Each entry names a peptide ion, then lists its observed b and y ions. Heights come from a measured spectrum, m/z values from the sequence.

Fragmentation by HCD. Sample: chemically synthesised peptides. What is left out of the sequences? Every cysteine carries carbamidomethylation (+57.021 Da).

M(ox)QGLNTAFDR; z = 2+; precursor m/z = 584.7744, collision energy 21
175.1190 | 9 "y1+"
276.1013 | 69 "b2+"
290.1459 | 9 "y2+"
333.1227 | 15 "b3+"
437.2143 | 21 "y3+"
446.2068 | 24 "b4+"
508.2514 | 19 "y4+"
511.2567 | 3 "y9++"
560.2497 | 8 "b5+"
609.2991 | 21 "y5+"
661.2974 | 8 "b6+"
723.3420 | 52 "y6+"
732.3345 | 3 "b7+"
836.4261 | 16 "y7+"
879.4029 | 2 "b8+"
893.4476 | 100 "y8+"
994.4299 | 4 "b9+"
1021.5061 | 7 "y9+"

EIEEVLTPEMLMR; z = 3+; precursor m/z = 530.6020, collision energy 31
175.1190 | 46 "y1+"
210.1254 | 5 "y3++"
243.1339 | 20 "b2+"
306.1594 | 63 "y2+"
372.1765 | 5 "b3+"
388.6933 | 32 "y6++"
419.2435 | 80 "y3+"
439.2172 | 4 "y7++"
501.2191 | 4 "b4+"
550.2840 | 95 "y4+"
679.3266 | 100 "y5+"
776.3793 | 42 "y6+"
877.4270 | 4 "y7+"
990.5111 | 3 "y8+"

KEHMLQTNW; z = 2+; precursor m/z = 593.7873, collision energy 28
205.0972 | 79 "y1+"
258.1448 | 10 "b2+"
319.1401 | 48 "y2+"
384.1971 | 14 "b6++"
395.2037 | 28 "b3+"
420.1878 | 24 "y3+"
434.7209 | 24 "b7++"
465.2185 | 5 "y7++"
491.7424 | 78 "b8++"
526.2442 | 39 "b4+"
548.2463 | 15 "y4+"
639.3283 | 55 "b5+"
661.3304 | 8 "y5+"
767.3868 | 62 "b6+"
868.4346 | 53 "b7+"
929.4298 | 17 "y7+"
982.4775 | 100 "b8+"
1058.4724 | 4 "y8+"

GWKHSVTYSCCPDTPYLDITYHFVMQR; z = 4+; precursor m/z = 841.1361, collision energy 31
175.1190 | 8 "y1+"
303.1775 | 2 "y2+"
409.2105 | 2 "y6++"
434.2180 | 5 "y3+"
523.7563 | 4 "b9++"
533.2864 | 6 "y4+"
541.2660 | 2 "y8++"
596.2939 | 1 "b5+"
597.8080 | 2 "y9++"
603.7717 | 4 "b10++"
655.3215 | 2 "y10++"
665.9926 | 4 "y16+++"
680.3549 | 9 "y5+"
683.7870 | 7 "b11++"
695.3624 | 6 "b6+"
711.8635 | 7 "y11++"
719.3362 | 5 "y17+++"
732.3134 | 2 "b12++"
793.3952 | 5 "y12++"
796.4100 | 6 "b7+"
817.4138 | 14 "y6+"
840.3507 | 2 "b14++"
841.9216 | 100 "y13++"
892.4454 | 13 "y14++"
949.9589 | 5 "y15++"
959.4734 | 6 "b8+"
980.4771 | 9 "y7+"
998.4853 | 26 "y16++"
1046.5054 | 6 "b9+"
1078.5006 | 6 "y17++"
1081.5248 | 13 "y8+"
1194.6088 | 7 "y9+"
1206.5360 | 4 "b10+"
1309.6357 | 10 "y10+"
1422.7198 | 5 "y11+"